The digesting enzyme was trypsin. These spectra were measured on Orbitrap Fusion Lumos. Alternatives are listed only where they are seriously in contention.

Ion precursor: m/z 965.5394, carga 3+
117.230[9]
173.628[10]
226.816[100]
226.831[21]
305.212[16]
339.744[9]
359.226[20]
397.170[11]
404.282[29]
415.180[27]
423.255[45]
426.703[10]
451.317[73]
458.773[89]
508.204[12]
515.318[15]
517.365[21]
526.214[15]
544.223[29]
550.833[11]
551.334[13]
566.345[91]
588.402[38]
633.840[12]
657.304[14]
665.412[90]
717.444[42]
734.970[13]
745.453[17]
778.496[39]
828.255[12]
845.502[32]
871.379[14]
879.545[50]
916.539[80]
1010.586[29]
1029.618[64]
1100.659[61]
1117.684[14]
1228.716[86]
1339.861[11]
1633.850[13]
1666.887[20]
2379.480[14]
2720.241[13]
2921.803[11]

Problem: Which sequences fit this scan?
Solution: [TMTpro]-VLAEQALAQPTTDELMTLVN[Deamidated]K[TMTpro] (99%)

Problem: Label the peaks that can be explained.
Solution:
* 566.35 = y2
* 665.41 = y3
* 1228.72 = b9
* 916.54 = b6
* 451.32 = y1
* 1029.62 = b7
* 1100.66 = b8
* 879.55 = y5
* 717.44 = b4
* 778.50 = y4
* 588.40 = b3
* 845.50 = b5
* 544.22 = internal-PTTDE
* 404.28 = b1
* 1010.59 = y6
* 415.18 = internal-PTTD
* 517.37 = b2
* 1666.89 = y12
* 305.21 = whole tag
* 657.30 = internal-PTTDEL

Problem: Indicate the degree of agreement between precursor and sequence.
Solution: The calculated m/z equals 965.5395; accordingly, the error equals -0.1 ppm.

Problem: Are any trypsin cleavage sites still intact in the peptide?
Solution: None.